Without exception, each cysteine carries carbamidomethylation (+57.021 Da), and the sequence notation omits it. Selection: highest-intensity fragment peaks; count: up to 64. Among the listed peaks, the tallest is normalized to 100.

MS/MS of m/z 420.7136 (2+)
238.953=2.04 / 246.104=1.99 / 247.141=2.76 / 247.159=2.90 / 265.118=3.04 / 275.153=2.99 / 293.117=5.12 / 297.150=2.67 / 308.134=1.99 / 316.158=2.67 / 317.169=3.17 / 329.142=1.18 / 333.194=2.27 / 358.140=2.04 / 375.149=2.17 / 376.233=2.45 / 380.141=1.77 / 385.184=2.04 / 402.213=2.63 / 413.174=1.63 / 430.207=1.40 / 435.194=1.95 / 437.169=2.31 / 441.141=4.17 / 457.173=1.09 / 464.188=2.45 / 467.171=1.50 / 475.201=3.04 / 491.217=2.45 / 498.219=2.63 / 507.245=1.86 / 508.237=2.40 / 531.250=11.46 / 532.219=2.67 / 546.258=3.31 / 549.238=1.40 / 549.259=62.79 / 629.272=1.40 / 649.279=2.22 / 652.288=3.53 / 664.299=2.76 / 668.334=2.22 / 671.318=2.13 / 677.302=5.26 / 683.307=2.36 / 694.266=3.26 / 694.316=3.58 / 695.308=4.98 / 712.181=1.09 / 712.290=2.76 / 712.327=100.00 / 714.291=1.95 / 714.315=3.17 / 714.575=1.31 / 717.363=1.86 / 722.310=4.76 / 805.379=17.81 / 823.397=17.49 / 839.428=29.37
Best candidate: KYESSAR, 0.75
Fragment matches: 316.158 y3-NH3 | 333.194 y3 | 375.149 internal-ESSA | 402.213 y4-H2O | 491.217 b4-NH3 | 508.237 b4 | 531.250 y5-H2O | 549.259 y5 | 649.279 b6-NH3 | 694.316 y6-H2O | 695.308 y6-NH3 | 712.327 y6

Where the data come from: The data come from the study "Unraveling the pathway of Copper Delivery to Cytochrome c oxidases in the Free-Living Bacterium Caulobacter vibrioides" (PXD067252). This one is from Caulobacter vibrioides NA1000. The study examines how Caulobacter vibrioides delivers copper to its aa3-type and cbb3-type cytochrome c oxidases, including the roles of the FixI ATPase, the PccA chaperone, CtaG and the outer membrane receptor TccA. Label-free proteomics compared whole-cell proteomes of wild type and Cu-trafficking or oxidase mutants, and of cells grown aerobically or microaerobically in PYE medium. Recorded for this sample: strain: NA1000; material: whole cells. Enzyme used for proteolysis: trypsin. For these measurements the instrument was timsTOF Pro.